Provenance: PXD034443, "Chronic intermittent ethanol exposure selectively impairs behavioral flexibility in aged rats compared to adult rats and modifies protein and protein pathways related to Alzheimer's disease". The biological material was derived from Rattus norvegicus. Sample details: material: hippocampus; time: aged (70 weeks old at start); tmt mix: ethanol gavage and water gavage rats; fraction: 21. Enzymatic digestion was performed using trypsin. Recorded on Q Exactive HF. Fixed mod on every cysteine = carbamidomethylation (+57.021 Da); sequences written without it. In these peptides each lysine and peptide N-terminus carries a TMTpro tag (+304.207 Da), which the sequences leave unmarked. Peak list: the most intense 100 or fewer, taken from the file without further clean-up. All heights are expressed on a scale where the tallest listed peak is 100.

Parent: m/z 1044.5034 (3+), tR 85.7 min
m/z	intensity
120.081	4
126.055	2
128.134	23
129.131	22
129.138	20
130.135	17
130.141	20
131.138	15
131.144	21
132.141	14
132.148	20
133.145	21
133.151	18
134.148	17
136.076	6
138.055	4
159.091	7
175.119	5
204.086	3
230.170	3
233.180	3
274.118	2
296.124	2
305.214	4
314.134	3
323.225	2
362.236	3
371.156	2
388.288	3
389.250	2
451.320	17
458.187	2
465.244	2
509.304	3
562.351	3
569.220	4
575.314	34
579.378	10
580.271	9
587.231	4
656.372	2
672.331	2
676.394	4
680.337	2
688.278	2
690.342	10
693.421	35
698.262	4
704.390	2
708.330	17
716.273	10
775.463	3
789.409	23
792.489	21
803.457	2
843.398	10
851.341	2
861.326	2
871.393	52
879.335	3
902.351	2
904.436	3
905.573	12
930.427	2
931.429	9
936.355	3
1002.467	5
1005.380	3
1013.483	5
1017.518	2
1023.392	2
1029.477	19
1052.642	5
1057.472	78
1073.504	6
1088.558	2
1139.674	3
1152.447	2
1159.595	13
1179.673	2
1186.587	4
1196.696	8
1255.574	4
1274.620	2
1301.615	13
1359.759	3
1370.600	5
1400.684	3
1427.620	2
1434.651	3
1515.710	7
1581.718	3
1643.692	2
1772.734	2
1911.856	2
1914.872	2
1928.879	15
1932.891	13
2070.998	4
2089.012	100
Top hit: CDQYWPTDGSEEYGSFLVNQK 0.99
Modified residues: only the fixed ones
Formula: C127[13C]14H205N29[15N]4O45S
Calculated mass: 3130.4839 Da
Error: +1.4 ppm
Intensity explained: 62%
Bonds covered: 18 of 20
Protein match: Receptor-type tyrosine-protein phosphatase zeta (Ptprz1, Q62656)
Location: 1838-1858
Taxon: Rattus norvegicus
Fragment annotation:
b5	1057.472
b4	871.393
y3	693.421
reporter ion	128.134
reporter ion	129.131
reporter ion	133.145
reporter ion	131.144
y4	792.489
reporter ion	132.148
reporter ion	130.141
reporter ion	129.138
a5	1029.477
reporter ion	133.151
reporter ion	130.135
reporter ion	134.148
b3	708.330
y1	451.320
reporter ion	131.138
reporter ion	132.141
y5	905.573
y2	579.378
a4	843.398
b2	580.271
y8	1196.696
imm W	159.091
imm Y	136.076
y6	1052.642
b8	1370.600
y3-NH3	676.394
b7	1255.574
tag ion	305.214
imm F	120.081
internal PTDGSE	587.231
y9	1359.759
y4-NH3	775.463
y7	1139.674
y2-NH3	562.351
internal PTD	314.134
internal PTDG	371.156
b1	465.244
y8-NH3	1179.673
b12	1772.734
b11	1643.692
internal PTDGS	458.187
b9	1427.620
a3	680.337
internal PTD-H2O	296.124